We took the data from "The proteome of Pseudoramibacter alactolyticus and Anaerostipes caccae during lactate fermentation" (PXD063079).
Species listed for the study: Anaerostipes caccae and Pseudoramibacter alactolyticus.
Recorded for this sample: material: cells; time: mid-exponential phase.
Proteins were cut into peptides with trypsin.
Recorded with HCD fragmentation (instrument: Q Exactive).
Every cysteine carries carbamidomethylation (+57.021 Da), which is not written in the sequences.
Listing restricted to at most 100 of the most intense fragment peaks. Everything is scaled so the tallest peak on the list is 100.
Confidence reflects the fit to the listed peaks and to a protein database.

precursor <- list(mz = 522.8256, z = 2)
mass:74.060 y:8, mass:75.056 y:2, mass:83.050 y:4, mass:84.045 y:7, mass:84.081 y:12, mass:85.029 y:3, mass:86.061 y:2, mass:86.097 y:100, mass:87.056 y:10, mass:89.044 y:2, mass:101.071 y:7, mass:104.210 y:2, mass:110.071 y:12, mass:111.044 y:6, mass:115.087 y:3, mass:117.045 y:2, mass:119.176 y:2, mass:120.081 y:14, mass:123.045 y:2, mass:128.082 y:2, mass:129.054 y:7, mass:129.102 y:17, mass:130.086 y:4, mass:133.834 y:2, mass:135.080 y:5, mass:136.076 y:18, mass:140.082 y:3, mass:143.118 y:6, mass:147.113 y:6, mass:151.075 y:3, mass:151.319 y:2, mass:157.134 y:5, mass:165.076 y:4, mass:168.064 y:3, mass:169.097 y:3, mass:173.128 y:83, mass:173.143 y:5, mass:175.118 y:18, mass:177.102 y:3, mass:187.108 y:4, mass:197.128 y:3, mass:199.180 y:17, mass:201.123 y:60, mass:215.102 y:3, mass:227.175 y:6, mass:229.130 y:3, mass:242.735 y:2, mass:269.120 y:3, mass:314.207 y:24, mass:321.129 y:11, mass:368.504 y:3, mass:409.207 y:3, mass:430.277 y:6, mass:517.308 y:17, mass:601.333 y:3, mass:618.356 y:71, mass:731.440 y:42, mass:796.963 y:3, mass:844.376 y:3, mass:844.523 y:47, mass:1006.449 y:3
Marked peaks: 175.118 y1 | 430.277 y4 | 517.308 y5 | 618.356 y6 | 731.440 y7 | 844.523 y8 | 201.123 b2 | 314.207 b3 | 229.130 y2-NH3 | 601.333 y6-NH3 | 173.128 a2 | 199.180 internal IL-CO | 227.175 internal IL | 74.060 imm. T | 86.097 imm. L/I
Proposed sequence: SILITSAIAR (almost certain, 99%)
Mods: none
Molecular formula: C46H85N13O14
Theoretical neutral mass: 1043.6339 Da
Mass error: +2.6 ppm
Matched intensity: 69%
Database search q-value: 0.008
Source protein: Capsular exopolysaccharide family (HMP0721_0695, E6MFB2)
Location: 49-58
Organism: Pseudoramibacter alactolyticus
Precursor neutral mass: 1043.637 Da